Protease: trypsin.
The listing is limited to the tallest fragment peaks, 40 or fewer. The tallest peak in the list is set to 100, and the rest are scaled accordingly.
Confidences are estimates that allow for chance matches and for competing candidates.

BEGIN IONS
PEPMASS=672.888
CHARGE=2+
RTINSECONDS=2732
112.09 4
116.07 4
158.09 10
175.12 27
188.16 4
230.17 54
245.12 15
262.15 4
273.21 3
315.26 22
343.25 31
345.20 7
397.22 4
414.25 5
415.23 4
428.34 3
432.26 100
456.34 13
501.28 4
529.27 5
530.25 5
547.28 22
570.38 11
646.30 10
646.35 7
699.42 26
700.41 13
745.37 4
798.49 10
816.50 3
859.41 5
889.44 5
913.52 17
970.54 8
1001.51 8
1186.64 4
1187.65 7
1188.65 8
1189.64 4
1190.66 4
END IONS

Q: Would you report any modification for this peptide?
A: Yes, it bears a TMT 6/10/11-plex tag on the N-terminus and deamidation on N6.

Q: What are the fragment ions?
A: {"175.12": "y1", "262.15": "y2", "432.26": "y4", "547.28": "y5", "646.35": "y6", "889.44": "y8", "343.25": "b1", "456.34": "b2", "570.38": "b3", "699.42": "b4", "798.49": "b5", "913.52": "b6", "970.54": "b7", "158.09": "y1-NH3", "245.12": "y2-NH3", "414.25": "y4-H2O", "415.23": "y4-NH3", "529.27": "y5-H2O", "530.25": "y5-NH3", "315.26": "a1", "428.34": "a2", "112.09": "immonium R-NH3", "230.17": "intact tag"}

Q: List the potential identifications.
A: {"(tmt)-IINEVN(deam)GISR": 0.99}

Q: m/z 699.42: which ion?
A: That peak, m/z 699.42, is b4: the first 4 residues (IINE), charge 1+.